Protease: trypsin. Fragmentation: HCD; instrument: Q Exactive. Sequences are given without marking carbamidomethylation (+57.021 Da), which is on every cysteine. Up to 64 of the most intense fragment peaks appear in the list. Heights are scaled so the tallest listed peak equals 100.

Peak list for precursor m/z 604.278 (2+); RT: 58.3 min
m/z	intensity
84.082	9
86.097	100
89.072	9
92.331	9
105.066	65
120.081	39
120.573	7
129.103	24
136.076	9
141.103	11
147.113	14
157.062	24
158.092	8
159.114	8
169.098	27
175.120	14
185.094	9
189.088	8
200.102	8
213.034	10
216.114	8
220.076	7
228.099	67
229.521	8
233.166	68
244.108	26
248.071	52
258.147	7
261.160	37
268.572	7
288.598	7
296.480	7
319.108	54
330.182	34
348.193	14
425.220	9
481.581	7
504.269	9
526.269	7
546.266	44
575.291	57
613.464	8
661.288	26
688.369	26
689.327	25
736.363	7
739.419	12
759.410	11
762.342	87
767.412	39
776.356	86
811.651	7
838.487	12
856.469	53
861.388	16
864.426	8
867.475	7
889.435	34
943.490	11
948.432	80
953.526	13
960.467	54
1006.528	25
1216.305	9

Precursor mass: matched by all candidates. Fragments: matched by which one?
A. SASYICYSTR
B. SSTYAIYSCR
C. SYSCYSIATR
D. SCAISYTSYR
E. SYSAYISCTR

D, namely SCAISYTSYR. b and y ion matches: 2 for A, 1 for B, 1 for C, 9 for D and 1 for E.

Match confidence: 99%
Fragment ions:
86.097 imm L/I
136.076 imm Y
158.092 y(1)-NH3
175.120 y(1)
220.076 a(2)
248.071 b(2)
319.108 b(3)
425.220 y(3)
526.269 y(4)
689.327 y(5)
776.356 y(6)
889.435 y(7)
960.467 y(8)